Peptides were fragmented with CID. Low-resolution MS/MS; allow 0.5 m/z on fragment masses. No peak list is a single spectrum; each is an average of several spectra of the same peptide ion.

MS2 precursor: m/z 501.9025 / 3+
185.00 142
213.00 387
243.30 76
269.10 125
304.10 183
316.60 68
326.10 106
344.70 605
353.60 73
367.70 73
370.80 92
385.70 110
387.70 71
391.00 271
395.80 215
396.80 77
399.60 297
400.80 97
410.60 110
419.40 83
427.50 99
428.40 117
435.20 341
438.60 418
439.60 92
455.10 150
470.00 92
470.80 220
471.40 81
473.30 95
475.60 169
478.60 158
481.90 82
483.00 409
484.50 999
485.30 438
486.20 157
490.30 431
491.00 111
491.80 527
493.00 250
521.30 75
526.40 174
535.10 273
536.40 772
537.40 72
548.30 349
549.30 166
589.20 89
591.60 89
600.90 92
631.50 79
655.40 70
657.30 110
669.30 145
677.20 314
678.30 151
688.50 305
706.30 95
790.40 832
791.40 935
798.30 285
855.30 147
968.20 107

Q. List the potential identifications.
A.
* TAHMDLEGLTMER, secure, 99%

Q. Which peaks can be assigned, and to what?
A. 304.10 y2, 326.10 b6-H2O^2, 353.60 y6^2, 399.60 b7^2, 419.40 b8-H2O^2, 428.40 b8^2, 435.20 y3, 484.50 b9^2, 526.40 b10-H2O^2, 535.10 b10^2, 536.40 y4, 537.40 y4 iso1, 600.90 b11^2, 631.50 y5-H2O, 669.30 b6, 706.30 y6, 798.30 b7, 855.30 b8